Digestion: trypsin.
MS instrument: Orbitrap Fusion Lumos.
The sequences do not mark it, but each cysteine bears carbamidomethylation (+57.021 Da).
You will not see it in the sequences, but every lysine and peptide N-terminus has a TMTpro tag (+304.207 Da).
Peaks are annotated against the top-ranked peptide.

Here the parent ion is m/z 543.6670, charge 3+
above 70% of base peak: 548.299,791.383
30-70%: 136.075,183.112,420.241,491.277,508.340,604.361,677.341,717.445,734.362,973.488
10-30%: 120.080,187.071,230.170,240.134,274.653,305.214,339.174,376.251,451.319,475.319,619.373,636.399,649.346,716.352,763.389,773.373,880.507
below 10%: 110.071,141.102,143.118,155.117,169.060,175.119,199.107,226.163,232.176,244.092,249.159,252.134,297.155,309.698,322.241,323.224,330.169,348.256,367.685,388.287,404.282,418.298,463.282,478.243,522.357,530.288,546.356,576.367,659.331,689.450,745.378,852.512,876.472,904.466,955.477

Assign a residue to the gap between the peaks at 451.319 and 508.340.
The step is 57.021; glycine (G) has residue mass 57.021 and matches it.

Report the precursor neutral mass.
Computed: 1627.979 Da. Method: (m/z − 1.00728) × 3.

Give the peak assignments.
451.319 y1 +K; 226.163 y1++; 508.340 y2 +G; 636.399 y3 +Q; 376.251 b1 +A; 475.319 b2 +V; 604.361 b3 +E; 717.445 b4 +L; 880.507 b5 +Y; 619.373 y3-NH3; 348.256 a1; 576.367 a3; 689.450 a4; 852.512 a5; 136.075 imm. Y; 305.214 tag ion

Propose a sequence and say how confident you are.
AVELYIQGK, firm, 99%

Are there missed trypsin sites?
Zero.

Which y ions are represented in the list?
y1, y2 and y3.

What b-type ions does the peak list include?
b1, b2, b3, b4 and b5.